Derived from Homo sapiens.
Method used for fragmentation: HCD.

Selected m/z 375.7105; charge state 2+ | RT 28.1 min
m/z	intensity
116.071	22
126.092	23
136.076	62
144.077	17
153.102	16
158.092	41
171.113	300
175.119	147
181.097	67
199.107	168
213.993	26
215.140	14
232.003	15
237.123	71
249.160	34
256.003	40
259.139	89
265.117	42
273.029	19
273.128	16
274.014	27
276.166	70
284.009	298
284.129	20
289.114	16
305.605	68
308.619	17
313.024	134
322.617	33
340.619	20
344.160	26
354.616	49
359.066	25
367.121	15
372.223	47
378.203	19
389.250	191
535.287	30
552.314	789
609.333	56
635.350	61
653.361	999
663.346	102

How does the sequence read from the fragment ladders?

The precursor ion at m/z 375.7105 carries charge 2+, so its neutral mass is 749.406 Da.

The y-ion series, read from the C-terminus, with a start of 19.018 (water plus a proton):
y1 175.119: +156.101 = R
y2 276.166: +101.047 = T
y3 389.250: +113.084 = L/I
y4 552.314: +163.064 = Y
y5 653.361: +101.047 = T
Difference between MH+ and the last y ion: 97.05 = P

The peptide PTYLTR is the match, with a theoretical mass of 749.407 Da. The mass differences alone cannot distinguish L from I.

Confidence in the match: high, 95%
Fragment assignments:
136.076,immonium Y
158.092,y1-NH3
171.113,a2
175.119,y1
181.097,b2-H2O
199.107,b2
215.140,internal LT
237.123,internal TY-CO
259.139,y2-NH3
265.117,internal TY
276.166,y2
344.160,b3-H2O
372.223,y3-NH3
378.203,internal TYL
389.250,y3
535.287,y4-NH3
552.314,y4
635.350,y5-H2O
653.361,y5